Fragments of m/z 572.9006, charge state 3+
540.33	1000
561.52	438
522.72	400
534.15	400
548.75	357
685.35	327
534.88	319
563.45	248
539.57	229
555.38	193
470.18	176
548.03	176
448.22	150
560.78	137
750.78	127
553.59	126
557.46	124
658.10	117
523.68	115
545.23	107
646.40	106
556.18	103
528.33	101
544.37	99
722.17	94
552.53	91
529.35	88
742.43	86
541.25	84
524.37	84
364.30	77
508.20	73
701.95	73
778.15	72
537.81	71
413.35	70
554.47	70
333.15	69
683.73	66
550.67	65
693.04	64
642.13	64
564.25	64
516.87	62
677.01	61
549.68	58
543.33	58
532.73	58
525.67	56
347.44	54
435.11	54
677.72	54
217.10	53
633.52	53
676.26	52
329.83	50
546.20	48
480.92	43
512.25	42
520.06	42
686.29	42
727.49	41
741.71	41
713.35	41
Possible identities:
- SEMSQSQNS(ph)PIDTGR 98%
Formula: C63H106N21O31PS
Calculated monoisotopic mass: 1715.6822 Da
Backbone bonds with an ion: 10 of 14
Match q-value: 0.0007
Precursor neutral mass: 1715.680 Da
Residues the ladder does not order: S1-E2, S9-P10, T13-R15
Peaks accounted for:
540.33	1000 = precursor-H3PO4(3+)
561.52	438 = y5
522.72	400 = none
534.15	400 = y9(2+)
548.75	357 = none
685.35	327 = y12(2+)
534.88	319 = none
563.45	248 = b5
539.57	229 = none
555.38	193 = none
470.18	176 = y8(2+)
548.03	176 = none
448.22	150 = y4
560.78	137 = none
750.78	127 = y13(2+)
553.59	126 = none
557.46	124 = none
658.10	117 = none
523.68	115 = none
545.23	107 = b5-H2O
646.40	106 = none
556.18	103 = none
528.33	101 = none
544.37	99 = y5-NH3
722.17	94 = none
552.53	91 = none
529.35	88 = none
742.43	86 = none
541.25	84 = none
524.37	84 = none
364.30	77 = y7-H3PO4(2+)
508.20	73 = none
701.95	73 = y13-H3PO4(2+)
778.15	72 = none
537.81	71 = none
413.35	70 = y7(2+)
554.47	70 = none
333.15	69 = y3
683.73	66 = none
550.67	65 = none
693.04	64 = none
642.13	64 = none
564.25	64 = none
516.87	62 = none
677.01	61 = none
549.68	58 = none
543.33	58 = y5-H2O
532.73	58 = none
525.67	56 = none
347.44	54 = none
435.11	54 = b4
677.72	54 = none
217.10	53 = b2
633.52	53 = none
676.26	52 = none
329.83	50 = none
546.20	48 = none
480.92	43 = none
512.25	42 = none
520.06	42 = none
686.29	42 = none
727.49	41 = y7-H3PO4
741.71	41 = none
713.35	41 = none

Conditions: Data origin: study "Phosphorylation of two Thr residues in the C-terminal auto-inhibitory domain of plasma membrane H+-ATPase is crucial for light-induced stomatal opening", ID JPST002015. The sample derives from Arabidopsis thaliana. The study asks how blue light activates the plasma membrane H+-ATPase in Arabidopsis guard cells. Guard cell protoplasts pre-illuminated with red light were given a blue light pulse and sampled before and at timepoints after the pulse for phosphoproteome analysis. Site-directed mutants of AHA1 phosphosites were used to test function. Sample details: material: guard cell protoplasts; extract: phosphopeptides (HAMMOC enrichment). Digestion enzyme: trypsin. Spectra were acquired on LTQ Orbitrap. The fragment scans are low resolution (about ±0.5 m/z).